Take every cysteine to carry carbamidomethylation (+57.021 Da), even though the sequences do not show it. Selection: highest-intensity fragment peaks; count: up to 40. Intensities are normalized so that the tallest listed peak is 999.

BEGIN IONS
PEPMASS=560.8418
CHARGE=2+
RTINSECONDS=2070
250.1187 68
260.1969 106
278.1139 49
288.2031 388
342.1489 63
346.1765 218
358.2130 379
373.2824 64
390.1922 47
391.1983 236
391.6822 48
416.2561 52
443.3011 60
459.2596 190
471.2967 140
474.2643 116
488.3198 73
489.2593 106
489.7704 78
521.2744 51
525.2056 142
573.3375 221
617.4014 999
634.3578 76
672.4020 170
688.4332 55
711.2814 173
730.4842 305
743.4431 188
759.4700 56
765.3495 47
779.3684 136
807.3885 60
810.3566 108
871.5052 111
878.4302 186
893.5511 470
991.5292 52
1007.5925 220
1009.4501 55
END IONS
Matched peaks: y2 = 260.1969; y3 = 373.2824; y5 = 617.4014; y6 = 730.4842; y7 = 893.5511; y8 = 1007.5925; b3 = 391.1983; internal LPF = 358.2130; internal LPFI = 471.2967; internal YLPF = 521.2744
Best match: LNYLPFIIK (very high, 99%)
Modified residues: none
Cleavages seen: 6 of 8
Neutral mass: 1119.669 Da
Order not shown by the fragments: P5-F6, I8-K9
Probable second peptide in the scan: SDHNAWVQAVVADLR (3+), giving y2 = 288.2031; y4 = 474.2643; b5 = 525.2056; y5 = 573.3375; y6 = 672.4020; b6 = 711.2814; y7 = 743.4431; b7 = 810.3566; y8 = 871.5052; b9 = 1009.4501

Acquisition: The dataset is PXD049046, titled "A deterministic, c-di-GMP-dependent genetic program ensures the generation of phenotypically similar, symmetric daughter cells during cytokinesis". Sample origin: Myxococcus xanthus. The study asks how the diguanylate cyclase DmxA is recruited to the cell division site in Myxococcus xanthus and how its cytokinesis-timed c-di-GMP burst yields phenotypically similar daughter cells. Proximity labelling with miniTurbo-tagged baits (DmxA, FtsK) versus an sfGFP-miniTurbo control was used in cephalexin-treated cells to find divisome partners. Sample conditions: material: cells; treatment: biotin 100 µM and cephalexin 35 µg/ml; time: 4 h; medium: 1% CTT liquid medium; extract: streptavidin enrichment of biotinylated proteins, on-bead tryptic digest. The protease here was trypsin. How were the spectra acquired? On Orbitrap Exploris 480, using HCD.